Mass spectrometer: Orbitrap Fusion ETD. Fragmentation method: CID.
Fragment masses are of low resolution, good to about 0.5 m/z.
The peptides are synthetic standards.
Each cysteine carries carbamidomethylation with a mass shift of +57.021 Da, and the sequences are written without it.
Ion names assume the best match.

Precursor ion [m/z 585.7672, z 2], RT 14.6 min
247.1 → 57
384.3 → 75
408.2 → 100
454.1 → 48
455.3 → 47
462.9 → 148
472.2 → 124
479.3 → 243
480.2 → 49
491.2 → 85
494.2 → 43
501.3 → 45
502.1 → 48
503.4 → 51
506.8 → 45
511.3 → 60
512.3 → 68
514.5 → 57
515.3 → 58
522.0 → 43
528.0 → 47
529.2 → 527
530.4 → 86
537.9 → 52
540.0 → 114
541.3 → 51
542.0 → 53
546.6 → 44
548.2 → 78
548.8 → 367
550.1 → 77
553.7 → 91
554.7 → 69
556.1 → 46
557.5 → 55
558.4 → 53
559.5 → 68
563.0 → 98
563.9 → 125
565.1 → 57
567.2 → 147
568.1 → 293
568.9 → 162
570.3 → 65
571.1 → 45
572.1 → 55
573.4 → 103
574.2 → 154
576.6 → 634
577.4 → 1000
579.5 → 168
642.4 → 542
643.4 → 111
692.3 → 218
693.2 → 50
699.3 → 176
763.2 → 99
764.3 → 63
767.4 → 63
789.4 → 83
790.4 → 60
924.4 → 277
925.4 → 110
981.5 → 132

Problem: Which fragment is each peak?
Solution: 247.1 = y3 +GNG, 472.2 = y5 +PQ, 529.2 = y6 +G, 692.3 = y7 +Y, 763.2 = y8 +A, 408.2 = b5, 479.3 = b6 +A, 642.4 = b7 +Y, 699.3 = b8 +G, 924.4 = b10 +PQ, 462.9 = b10^2, 981.5 = b11 +G, 576.6 = parent-H2O^2, 480.2 = b6 isotope, 530.4 = y6 isotope, 643.4 = b7 isotope, 693.2 = y7 isotope, 764.3 = y8 isotope, 925.4 = b10 isotope

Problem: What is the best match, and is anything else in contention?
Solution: {"GGGHVAYGPQGNG": "firm, 99%"}

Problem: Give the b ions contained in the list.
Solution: b5, b6, b7, b8, b10 and b11.

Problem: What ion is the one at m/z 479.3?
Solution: That peak, m/z 479.3, is b6: the first 6 residues (GGGHVA), charge 1+.

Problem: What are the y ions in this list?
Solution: y3, y5, y6, y7 and y8.